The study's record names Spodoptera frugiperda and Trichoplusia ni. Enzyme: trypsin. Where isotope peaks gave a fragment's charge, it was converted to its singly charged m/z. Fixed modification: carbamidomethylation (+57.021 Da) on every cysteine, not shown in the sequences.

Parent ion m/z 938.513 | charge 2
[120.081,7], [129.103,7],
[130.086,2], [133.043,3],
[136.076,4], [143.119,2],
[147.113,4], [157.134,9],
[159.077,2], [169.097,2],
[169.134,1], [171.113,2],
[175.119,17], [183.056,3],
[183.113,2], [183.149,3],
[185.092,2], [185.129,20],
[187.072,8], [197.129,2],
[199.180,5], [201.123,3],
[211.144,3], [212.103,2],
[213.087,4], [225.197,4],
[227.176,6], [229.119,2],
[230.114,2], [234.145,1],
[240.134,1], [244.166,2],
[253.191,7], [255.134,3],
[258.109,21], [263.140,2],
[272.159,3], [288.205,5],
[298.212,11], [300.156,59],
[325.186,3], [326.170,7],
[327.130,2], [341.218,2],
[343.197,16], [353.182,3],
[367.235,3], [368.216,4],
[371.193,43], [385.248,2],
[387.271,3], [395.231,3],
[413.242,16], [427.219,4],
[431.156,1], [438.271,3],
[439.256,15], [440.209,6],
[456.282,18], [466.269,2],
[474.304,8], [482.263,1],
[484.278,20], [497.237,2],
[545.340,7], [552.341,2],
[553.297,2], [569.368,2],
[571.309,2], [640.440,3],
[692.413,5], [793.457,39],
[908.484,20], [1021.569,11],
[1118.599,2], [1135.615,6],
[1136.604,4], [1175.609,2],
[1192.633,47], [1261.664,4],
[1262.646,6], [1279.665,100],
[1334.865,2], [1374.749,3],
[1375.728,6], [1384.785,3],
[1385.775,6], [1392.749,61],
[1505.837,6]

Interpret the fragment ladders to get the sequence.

Precursor neutral mass is 1875.011 Da (m/z 938.513, charge state 2+).

y series | from C-terminus | start H2O + H+ (19.018):
y1 175.119: +156.101 = R
y2 288.205: +113.086 = L/I
y3 387.271: +99.066 = V
y4 474.304: +87.033 = S
y5 545.340: +71.036 = A
y6 692.413: +147.073 = F
y7 793.457: +101.044 = T
y8 908.484: +115.027 = D
y9 1021.569: +113.085 = L/I
y10 1135.615: +114.046 = N
y11 1192.633: +57.018 = G
y12 1279.665: +87.032 = S
y13 1392.749: +113.084 = L/I
y14 1505.837: +113.088 = L/I
Step from the last y ion to MH+: 370.18 = a stretch of undetermined residues

Series: b; read from: N-terminus; start: a proton (1.007):
b2 185.129: +184.122 = a gap, perhaps A + L/I
b3 300.156: +115.027 = D
b4 371.193: +71.037 = A
b5 484.278: +113.085 = L/I

Partial sequence: <184.122>DALLSGNLDTFASVLR. L is written for L/I.

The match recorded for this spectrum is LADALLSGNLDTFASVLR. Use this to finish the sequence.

- LA: calculated 184.121, observed 184.122
Calculated mass 1875.010 Da; observed 1875.011 Da.

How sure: 99%
Ions assigned:
120.08: imm(F)
157.13: a2+
159.08: int AS
175.12: y1+
183.11: int LS-H2O
185.13: b2+
187.07: int AD
199.18: int LL-CO
201.12: int LS
227.18: int LL
229.12: int LD
258.11: int ADA
272.16: a3+
288.21: y2+
298.21: int ALL
300.16: b3+
343.20: a4+
353.18: b4-H2O+
371.19: b4+
385.25: int ALLS
387.27: y3+
413.24: int DALL
456.28: a5+
466.27: b5-H2O+
474.30: y4+
484.28: b5+
545.34: y5+
692.41: y6+
793.46: y7+
908.48: y8+
1021.57: y9+
1135.62: y10+
1175.61: y11-NH3+
1192.63: y11+
1261.66: y12-H2O+
1262.65: y12-NH3+
1279.67: y12+
1374.75: y13-H2O+
1375.73: y13-NH3+
1392.75: y13+
1505.84: y14+